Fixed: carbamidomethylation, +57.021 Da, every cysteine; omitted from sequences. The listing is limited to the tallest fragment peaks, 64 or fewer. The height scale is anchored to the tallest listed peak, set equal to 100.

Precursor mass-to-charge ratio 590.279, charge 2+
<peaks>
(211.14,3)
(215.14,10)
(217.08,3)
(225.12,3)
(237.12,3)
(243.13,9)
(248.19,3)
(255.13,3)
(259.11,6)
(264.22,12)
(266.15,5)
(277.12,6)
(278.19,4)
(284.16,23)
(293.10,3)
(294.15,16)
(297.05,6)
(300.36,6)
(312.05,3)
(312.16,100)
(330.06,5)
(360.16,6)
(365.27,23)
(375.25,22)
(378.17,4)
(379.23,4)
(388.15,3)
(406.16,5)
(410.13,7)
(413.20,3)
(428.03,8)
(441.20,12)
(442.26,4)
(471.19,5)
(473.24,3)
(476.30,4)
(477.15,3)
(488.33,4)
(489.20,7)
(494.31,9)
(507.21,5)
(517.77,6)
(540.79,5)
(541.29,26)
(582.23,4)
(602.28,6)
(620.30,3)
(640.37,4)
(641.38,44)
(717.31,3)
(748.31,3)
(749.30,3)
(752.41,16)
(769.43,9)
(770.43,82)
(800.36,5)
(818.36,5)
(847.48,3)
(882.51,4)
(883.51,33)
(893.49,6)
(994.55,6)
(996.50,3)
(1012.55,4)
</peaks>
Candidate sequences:
1. S(ph)ELEFETLK(+4): high, 99%
Modified residues: phosphorylation on S1 and a SILAC label on K9
Elemental formula: C49H75[2H]4N10O21P
Intensity explained: 69%
Cleavages seen: 7 of 8
Protein match: WD repeat-containing protein 44 (WDR44, Q5JSH3)
Position in protein: 262-270
Organism: Homo sapiens
Precursor neutral mass: 1178.543 Da
Peak annotations: y2 +LK(+4) 264.22; y3 +T 365.27; y4 +E 494.31; y5 +F 641.38; y6 +E 770.43; y7 +L 883.51; y7++ 442.26; y8 +E 1012.55; b2 +S(ph)E 297.05; b3 +L 410.13; y4-H2O 476.30; y6-H2O 752.41; y8-H2O 994.55; b3-H3PO4 312.16; b4-H3PO4 441.20; b6-H3PO4 717.31; b7-H3PO4 818.36; precursor-H3PO4++ 541.29; int TL 215.14; int EL-H2O 225.12; int EL 243.13; int EF-H2O 259.11; int EF 277.12; int FET-H2O 360.16; int FET 378.17; int EFE-H2O 388.15; int EFE 406.16; int EFET 507.21

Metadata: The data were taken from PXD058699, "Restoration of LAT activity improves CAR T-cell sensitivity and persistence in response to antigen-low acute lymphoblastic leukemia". Species sampled: Homo sapiens. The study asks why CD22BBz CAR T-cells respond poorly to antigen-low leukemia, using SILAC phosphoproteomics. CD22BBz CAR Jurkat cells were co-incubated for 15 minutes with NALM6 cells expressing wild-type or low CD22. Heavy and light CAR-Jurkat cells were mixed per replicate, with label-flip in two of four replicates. Conditions of this sample: strain: Jurkat (CD22BBz CAR clone) co-incubated with NALM6; material: cells; time: 15 min co-incubation; extract: phosphopeptides (TiO2 and Fe-NTA enrichment); fraction: high pH fraction 11. The sample was digested using trypsin. Precursors were fragmented using HCD; instrument: Q Exactive HF-X.